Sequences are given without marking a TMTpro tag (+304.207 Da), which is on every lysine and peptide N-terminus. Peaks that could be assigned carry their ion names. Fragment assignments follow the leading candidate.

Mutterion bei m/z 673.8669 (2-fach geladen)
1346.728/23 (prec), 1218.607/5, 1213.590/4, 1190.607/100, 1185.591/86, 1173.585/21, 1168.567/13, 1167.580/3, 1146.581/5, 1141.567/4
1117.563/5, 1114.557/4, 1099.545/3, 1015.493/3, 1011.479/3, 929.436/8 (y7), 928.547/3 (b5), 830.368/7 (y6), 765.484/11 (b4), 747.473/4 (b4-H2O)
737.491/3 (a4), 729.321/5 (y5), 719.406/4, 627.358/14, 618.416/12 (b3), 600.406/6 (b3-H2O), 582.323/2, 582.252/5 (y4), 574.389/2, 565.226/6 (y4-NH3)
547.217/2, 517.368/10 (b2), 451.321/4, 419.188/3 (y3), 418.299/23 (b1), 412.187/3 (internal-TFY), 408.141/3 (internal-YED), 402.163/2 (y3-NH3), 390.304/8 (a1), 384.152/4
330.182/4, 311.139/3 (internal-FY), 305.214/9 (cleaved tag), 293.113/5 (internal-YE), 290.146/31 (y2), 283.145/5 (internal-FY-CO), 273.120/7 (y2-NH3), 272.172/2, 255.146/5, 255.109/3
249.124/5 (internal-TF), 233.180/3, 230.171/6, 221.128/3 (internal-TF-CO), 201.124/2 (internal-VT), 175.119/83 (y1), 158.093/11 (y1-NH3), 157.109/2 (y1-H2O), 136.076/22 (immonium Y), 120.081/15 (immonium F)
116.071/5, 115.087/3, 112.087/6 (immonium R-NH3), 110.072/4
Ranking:
#1 LVTFYEDR [0.99]
Formula: C56[13C]7H96N12[15N]2O18
Calculated monoisotopic mass: 1345.7203 Da
Intensity explained: 52%
Bonds covered: 7 of 7
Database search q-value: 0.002
Protein match: Ketimine reductase mu-crystallin (CRYM, Q14894)
Residues: 76-83
Protein's organism: Homo sapiens
Neutral mass: 1345.719 Da
Order not shown by the fragments: none

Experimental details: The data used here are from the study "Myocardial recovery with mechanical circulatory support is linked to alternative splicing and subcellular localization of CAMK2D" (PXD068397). Sample: Homo sapiens. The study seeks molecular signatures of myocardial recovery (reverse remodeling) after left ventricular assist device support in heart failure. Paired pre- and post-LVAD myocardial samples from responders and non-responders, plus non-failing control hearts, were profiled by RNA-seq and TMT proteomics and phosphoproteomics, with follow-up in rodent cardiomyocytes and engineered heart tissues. Protease: trypsin. MS used: Q Exactive HF-X. These are deconvoluted peaks, so an ion of higher charge, the precursor included, can appear at its 1+ m/z.